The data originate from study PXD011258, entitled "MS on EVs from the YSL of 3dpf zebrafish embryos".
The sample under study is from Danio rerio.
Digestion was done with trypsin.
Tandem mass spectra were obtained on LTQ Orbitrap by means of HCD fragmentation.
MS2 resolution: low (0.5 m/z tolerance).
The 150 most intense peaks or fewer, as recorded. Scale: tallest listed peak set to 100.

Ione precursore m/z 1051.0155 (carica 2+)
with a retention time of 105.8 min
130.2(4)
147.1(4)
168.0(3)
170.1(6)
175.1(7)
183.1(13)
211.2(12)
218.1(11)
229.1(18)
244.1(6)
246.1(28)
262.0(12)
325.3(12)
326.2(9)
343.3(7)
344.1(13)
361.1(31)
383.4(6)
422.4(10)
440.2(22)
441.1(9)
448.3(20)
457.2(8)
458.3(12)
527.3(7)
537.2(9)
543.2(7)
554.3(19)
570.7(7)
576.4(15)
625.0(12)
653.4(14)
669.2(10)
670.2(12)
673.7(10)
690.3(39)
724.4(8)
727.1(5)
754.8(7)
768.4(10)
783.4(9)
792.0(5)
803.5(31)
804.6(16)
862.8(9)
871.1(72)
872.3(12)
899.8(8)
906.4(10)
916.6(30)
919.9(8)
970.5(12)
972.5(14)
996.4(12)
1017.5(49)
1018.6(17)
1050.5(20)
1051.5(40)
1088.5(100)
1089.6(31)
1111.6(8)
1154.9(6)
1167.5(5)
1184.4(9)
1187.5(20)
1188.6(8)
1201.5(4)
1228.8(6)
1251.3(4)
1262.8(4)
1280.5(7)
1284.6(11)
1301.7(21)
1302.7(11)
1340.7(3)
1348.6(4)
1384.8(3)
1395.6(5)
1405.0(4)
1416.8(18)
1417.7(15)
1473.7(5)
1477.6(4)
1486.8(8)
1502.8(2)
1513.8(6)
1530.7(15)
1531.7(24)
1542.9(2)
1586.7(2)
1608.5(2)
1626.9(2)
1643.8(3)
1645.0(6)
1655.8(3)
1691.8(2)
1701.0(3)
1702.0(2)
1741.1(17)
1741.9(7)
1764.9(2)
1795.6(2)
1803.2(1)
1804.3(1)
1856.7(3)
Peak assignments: 147.1: y(1) +K, 262.0: y(2) +D, 448.3: y(4) +SV, 576.4: y(5) +Q, 690.3: y(6) +N, 803.5: y(7) +L, 916.6: y(8) +L, 1017.5: y(9) +T, 1088.5: y(10) +A, 1187.5: y(11) +V, 1301.7: y(12) +N, 1416.8: y(13) +D, 1530.7: y(14) +N, 1643.8: y(15) +L, 871.1: y(16)++ +P, 246.1: b(2) +NM, 458.3: b(4) +DP, 130.2: y(1)-NH3, 244.1: y(2)-H2O, 1513.8: y(14)-NH3, 1626.9: y(15)-NH3, 229.1: b(2)-NH3, 440.2: b(4)-H2O, 554.3: b(5)-NH3, 783.4: b(7)-NH3, 996.4: b(9)-NH3, 1167.5: b(11)-H2O, 1280.5: b(12)-H2O, 218.1: a(2), 543.2: a(5), 344.1: b(3)-NH3 or y(3)-NH3, 361.1: b(3) or y(3), 804.6: y(7) isotope, 1018.6: y(9) isotope, 1089.6: y(10) isotope, 1188.6: y(11) isotope, 1302.7: y(12) isotope, 1417.7: y(13) isotope
Proposed peptide: NMDPLNDNVATLLNQSVDK
P(correct): 99%
Modified residues: none; Chemical formula: C87H145N25O33S; Backbone bonds with an ion: 16 of 18; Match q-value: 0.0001; Taxon: Danio rerio; Observed mass: 2100.016 Da; Order not fixed by the main ion series: N1-M2, S16-V17